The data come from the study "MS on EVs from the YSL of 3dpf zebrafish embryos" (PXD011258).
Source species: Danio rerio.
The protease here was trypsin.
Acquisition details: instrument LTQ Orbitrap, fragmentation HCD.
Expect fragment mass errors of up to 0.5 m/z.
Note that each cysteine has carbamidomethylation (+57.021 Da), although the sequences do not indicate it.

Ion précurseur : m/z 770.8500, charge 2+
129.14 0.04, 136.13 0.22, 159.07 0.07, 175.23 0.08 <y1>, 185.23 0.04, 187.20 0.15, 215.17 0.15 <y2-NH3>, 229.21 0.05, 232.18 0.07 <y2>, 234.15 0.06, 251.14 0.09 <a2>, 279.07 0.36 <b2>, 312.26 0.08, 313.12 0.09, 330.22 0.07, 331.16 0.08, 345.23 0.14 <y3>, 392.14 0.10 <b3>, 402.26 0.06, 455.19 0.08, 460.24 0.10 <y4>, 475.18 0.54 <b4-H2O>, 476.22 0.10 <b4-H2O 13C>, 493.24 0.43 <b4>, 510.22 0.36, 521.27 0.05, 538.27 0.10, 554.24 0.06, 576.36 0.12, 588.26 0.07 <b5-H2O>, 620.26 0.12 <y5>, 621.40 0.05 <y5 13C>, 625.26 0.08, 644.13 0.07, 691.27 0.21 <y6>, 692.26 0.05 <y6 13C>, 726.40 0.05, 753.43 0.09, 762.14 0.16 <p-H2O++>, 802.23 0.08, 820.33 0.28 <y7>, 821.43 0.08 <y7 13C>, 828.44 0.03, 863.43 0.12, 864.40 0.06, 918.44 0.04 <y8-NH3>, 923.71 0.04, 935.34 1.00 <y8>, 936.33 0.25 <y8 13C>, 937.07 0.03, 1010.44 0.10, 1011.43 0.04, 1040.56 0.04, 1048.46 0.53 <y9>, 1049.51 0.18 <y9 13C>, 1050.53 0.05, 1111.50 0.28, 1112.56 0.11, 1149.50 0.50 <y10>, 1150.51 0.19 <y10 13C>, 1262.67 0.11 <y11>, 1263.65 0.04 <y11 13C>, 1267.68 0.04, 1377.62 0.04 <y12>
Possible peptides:
1. YDLTIDEACDLGR 99%
Chemical formula: C64H101N17O25S
Bonds covered: 12 of 12
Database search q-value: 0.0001
Source protein: Proteasome subunit beta (psmb5, Q6IQD0)
Location: 210-222
Species: Danio rerio
Observed mass: 1539.685 Da